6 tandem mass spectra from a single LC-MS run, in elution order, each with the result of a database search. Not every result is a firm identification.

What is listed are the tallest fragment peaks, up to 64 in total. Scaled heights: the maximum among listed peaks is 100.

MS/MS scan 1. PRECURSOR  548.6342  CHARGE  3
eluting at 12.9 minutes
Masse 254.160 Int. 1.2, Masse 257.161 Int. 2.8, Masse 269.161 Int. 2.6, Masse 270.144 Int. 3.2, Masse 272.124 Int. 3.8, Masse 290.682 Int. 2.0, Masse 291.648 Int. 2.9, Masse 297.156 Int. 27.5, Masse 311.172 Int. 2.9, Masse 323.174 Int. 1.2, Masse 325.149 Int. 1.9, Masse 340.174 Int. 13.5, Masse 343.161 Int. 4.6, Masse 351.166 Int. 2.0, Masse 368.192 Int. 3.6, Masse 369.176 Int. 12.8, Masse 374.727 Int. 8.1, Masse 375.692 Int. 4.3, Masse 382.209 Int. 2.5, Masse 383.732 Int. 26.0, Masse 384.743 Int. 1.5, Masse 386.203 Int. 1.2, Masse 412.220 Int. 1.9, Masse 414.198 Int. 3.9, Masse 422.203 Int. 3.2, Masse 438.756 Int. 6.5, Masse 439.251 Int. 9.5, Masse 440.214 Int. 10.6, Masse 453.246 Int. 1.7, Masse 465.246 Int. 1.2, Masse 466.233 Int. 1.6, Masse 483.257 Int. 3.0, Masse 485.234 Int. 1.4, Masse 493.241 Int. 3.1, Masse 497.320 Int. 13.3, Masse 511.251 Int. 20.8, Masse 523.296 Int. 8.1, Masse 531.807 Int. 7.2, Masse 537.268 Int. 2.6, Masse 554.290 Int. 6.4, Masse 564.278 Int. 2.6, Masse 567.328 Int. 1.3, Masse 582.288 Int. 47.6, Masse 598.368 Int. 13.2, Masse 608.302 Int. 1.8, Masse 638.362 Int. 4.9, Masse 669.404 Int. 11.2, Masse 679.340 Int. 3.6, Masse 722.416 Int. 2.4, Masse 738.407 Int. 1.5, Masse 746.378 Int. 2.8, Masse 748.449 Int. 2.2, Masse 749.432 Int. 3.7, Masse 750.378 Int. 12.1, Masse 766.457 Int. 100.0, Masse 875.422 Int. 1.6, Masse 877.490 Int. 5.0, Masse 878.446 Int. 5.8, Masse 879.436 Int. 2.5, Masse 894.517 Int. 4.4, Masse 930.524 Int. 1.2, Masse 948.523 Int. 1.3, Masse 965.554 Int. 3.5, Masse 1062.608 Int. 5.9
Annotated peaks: internal PR (254.160) | internal PAT (270.144) | internal AAE (272.124) | y5-H2O²⁺ (290.682) | internal PAQ (297.156) | internal AAAP (311.172) | internal AAEA (343.161) | b4-H2O (351.166) | internal APAQ (368.192) | b4 (369.176) | y7-H2O²⁺ (374.727) | y7²⁺ (383.732) | a5 (412.220) | b5-H2O (422.203) | y8-H2O²⁺ (438.756) | y8-NH3²⁺ (439.251) | b5 (440.214) | internal PAQPA (465.246) | a6 (483.257) | b6-H2O (493.241) | y4 (497.320) | b6 (511.251) | y10-NH3²⁺ (523.296) | y10²⁺ (531.807) | a7 (554.290) | b7-H2O (564.278) | y11²⁺ (567.328) | b7 (582.288) | y5 (598.368) | y13²⁺ (638.362) | y6 (669.404) | b8 (679.340) | y15²⁺ (738.407) | y7-H2O (748.449) | y7-NH3 (749.432) | b9 (750.378) | y7 (766.457) | y8-NH3 (877.490) | y8 (894.517) | y9-NH3 (948.523) | y9 (965.554) | y10 (1062.608)
Peptide: PAAEAAAPAQPATPRPK - 0.99

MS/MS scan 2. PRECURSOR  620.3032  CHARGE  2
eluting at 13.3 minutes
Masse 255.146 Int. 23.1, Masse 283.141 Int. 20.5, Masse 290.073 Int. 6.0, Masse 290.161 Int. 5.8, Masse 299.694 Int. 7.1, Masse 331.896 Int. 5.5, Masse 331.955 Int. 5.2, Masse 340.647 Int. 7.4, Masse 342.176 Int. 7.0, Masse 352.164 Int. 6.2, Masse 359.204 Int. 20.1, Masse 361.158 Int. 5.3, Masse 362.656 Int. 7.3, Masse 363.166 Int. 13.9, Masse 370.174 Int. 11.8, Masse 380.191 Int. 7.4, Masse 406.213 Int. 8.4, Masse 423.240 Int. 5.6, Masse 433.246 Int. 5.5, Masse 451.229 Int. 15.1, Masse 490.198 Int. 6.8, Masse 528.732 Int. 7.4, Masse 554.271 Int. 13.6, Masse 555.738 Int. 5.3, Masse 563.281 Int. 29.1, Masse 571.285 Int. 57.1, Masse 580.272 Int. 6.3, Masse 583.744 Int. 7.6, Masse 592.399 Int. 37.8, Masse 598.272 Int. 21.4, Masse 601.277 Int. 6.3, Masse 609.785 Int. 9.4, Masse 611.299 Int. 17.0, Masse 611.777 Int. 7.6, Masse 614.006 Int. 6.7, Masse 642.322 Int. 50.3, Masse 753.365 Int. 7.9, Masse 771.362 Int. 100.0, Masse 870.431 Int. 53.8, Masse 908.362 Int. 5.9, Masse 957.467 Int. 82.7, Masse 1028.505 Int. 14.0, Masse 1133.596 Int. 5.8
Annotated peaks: y2-NH3 (255.146) | b4 (283.141) | y3-NH3 (342.176) | b5-H2O (352.164) | y3 (359.204) | b5 (370.174) | b6-H2O (451.229) | y11-H2O²⁺ (554.271) | y11²⁺ (563.281) | y5 (571.285) | b7-H2O (580.272) | precursor-H2O²⁺ (611.299) | y6 (642.322) | y7 (771.362) | y8 (870.431) | y9 (957.467) | y10 (1028.505)
Peptide: GGPASVEAPDSPR - 0.99

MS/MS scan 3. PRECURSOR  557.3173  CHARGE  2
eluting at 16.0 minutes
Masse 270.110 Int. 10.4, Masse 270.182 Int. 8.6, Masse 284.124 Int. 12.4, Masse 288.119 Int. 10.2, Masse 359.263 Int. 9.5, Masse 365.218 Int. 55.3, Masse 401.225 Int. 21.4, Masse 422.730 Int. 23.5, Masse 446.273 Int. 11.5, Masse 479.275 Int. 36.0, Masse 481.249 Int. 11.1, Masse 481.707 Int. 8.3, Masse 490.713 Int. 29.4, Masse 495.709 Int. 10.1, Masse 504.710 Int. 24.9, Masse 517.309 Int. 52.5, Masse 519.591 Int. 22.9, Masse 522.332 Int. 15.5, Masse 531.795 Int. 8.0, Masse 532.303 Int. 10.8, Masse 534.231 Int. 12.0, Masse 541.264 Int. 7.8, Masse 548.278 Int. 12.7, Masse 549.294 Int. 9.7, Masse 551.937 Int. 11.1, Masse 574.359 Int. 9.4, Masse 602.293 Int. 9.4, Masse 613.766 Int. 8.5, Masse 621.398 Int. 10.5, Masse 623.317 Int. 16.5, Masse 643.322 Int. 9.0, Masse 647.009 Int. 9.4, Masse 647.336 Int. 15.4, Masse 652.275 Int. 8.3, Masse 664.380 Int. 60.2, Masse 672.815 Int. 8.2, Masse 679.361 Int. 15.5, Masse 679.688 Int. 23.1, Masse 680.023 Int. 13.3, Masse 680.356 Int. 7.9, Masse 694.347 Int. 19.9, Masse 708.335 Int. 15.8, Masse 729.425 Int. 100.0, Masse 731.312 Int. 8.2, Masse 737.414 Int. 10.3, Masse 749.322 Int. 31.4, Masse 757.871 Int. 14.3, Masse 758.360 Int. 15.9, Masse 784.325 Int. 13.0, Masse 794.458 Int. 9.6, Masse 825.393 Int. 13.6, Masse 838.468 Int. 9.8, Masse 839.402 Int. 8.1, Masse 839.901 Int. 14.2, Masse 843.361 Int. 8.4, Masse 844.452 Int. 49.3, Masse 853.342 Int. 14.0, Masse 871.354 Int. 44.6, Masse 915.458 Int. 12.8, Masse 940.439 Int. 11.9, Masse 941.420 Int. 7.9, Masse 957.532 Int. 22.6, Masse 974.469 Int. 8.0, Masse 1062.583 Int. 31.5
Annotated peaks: b3 (270.182) | y6²⁺ (365.218) | y7²⁺ (422.730) | y8²⁺ (479.275) | y6 (729.425) | y7 (844.452) | y8 (957.532)
Peptide: GVIDPTKVER - 0.35 / other - 0.65

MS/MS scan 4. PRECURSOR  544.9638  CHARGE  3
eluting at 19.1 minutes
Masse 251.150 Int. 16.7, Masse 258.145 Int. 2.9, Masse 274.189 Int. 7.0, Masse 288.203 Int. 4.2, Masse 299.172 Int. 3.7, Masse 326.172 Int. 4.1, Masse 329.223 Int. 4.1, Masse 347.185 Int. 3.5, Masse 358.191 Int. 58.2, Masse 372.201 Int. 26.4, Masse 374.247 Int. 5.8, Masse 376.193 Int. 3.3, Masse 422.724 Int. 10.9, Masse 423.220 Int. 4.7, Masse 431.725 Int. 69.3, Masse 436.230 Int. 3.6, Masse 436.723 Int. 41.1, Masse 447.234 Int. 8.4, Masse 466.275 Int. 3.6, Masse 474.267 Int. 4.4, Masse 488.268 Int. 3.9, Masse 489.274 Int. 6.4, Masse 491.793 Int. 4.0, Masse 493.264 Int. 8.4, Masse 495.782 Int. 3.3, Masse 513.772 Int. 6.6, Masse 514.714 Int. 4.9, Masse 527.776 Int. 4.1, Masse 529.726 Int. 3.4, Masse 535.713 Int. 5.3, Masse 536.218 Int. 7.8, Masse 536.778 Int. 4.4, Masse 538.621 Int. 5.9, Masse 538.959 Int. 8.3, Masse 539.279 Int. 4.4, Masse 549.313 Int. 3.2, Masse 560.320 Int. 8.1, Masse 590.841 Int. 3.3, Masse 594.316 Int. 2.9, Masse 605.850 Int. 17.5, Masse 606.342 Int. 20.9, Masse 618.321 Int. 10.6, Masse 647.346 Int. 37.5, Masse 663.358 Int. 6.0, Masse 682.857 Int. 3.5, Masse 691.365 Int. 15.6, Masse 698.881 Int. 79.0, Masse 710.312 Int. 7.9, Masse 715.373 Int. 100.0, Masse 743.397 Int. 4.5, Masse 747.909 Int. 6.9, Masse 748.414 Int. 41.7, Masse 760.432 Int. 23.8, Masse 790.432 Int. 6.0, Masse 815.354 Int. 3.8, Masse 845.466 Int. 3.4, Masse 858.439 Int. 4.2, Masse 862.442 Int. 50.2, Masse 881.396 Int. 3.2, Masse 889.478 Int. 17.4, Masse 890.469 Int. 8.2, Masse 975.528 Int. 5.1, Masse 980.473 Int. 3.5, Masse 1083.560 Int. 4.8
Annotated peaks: b2 (251.150) | internal LNA (299.172) | b3-H2O (347.185) | b7²⁺ (372.201) | y3 (376.193) | b4 (436.230) | b8²⁺ (436.723) | y4 (447.234) | b9²⁺ (493.264) | y9²⁺ (513.772) | b10-H2O²⁺ (527.776) | b10²⁺ (536.778) | precursor-H2O³⁺ (538.621) | precursor-NH3³⁺ (538.959) | b5 (549.313) | y5 (560.320) | b6 (606.342) | y6 (647.346) | y13-NH3²⁺ (682.857) | y13²⁺ (691.365) | b7 (743.397) | y14²⁺ (747.909) | y14²⁺ isotope (748.414) | y7 (760.432) | y8 (889.478) | y10 (1083.560)
Peptide: HLNALGHEISLANSR as its M+1 isotope - 0.90

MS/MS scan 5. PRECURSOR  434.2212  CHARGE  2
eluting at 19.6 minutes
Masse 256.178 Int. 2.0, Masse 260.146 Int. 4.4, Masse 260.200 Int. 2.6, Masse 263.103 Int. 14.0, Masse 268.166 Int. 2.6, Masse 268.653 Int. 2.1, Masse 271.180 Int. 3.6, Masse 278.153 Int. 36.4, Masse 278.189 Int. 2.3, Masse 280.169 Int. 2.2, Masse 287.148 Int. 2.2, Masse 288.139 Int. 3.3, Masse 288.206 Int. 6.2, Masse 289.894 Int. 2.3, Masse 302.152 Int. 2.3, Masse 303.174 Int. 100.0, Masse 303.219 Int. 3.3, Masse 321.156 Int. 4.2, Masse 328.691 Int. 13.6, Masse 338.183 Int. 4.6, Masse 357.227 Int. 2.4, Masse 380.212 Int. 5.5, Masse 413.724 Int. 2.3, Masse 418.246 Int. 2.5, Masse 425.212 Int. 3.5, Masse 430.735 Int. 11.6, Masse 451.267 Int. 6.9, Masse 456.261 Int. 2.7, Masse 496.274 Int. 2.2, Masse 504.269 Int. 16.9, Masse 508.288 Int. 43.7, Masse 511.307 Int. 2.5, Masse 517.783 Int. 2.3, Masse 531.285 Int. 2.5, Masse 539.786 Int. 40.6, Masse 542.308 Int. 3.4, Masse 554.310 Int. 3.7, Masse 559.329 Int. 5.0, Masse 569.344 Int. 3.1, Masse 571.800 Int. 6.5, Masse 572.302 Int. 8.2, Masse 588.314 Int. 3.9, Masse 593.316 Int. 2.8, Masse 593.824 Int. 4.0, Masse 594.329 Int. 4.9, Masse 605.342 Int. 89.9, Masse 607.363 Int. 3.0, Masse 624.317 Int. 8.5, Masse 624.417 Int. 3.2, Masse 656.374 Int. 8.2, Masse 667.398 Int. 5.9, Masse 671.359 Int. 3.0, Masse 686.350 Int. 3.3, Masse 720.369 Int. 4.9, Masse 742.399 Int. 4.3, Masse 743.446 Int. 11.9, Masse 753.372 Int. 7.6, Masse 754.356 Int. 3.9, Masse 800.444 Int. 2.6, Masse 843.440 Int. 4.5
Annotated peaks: b2 (263.103) | internal PGL (268.166) | y5²⁺ (303.174) | y2-NH3 (321.156) | y2 (338.183) | y3 (451.267) | y4 (508.288) | y5-NH3 (588.314) | y5 (605.342) | y6 (720.369)
Peptide: FDPGLYR - 0.99

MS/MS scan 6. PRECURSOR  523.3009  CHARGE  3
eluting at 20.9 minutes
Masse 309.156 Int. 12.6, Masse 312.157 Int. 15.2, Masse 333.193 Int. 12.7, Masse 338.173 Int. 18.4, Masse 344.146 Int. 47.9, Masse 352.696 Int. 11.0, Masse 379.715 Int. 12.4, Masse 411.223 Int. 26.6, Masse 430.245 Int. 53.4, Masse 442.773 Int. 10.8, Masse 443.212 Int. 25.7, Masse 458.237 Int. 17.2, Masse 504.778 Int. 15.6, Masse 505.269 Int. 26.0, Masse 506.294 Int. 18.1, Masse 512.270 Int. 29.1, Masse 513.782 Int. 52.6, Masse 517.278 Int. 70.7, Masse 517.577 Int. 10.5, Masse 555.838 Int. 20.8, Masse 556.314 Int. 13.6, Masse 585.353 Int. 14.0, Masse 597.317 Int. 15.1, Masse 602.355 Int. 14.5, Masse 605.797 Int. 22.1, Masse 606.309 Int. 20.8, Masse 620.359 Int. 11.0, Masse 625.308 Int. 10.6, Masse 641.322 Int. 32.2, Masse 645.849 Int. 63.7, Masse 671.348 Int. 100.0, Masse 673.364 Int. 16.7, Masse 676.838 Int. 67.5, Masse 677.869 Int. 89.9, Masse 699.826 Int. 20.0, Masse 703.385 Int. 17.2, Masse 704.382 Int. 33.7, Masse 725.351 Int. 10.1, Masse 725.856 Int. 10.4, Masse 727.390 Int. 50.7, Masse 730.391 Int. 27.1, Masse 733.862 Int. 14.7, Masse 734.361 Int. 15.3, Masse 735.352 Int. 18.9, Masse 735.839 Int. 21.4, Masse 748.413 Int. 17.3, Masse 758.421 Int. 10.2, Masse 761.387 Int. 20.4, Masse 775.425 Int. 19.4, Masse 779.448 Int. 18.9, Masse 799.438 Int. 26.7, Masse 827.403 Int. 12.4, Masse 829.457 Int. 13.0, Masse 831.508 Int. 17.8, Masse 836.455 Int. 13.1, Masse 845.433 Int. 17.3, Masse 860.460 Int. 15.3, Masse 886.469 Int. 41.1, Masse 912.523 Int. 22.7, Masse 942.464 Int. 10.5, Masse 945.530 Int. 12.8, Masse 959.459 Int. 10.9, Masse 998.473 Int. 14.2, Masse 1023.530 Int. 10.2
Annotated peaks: internal VDE (344.146) | internal VDEV (443.212) | y9²⁺ (506.294) | y4 (517.278) | y10²⁺ (555.838) | y11²⁺ (620.359) | y6 (671.348) | y12²⁺ (677.869) | y13²⁺ (727.390) | y7 (799.438) | y8 (912.523)
Peptide: LVDEVVLKPGDQVR as its M+1 isotope - 0.99

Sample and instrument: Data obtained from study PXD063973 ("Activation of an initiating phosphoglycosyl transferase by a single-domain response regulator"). Source organism: Myxococcus xanthus DK 1622. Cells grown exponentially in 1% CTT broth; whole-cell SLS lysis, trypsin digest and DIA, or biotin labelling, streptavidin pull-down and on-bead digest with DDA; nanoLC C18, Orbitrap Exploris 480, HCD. Recorded for this sample: strain: DK1622 background; material: cells. enzyme=trypsin. MS2 spectra: HCD, acquired on Orbitrap Exploris 480.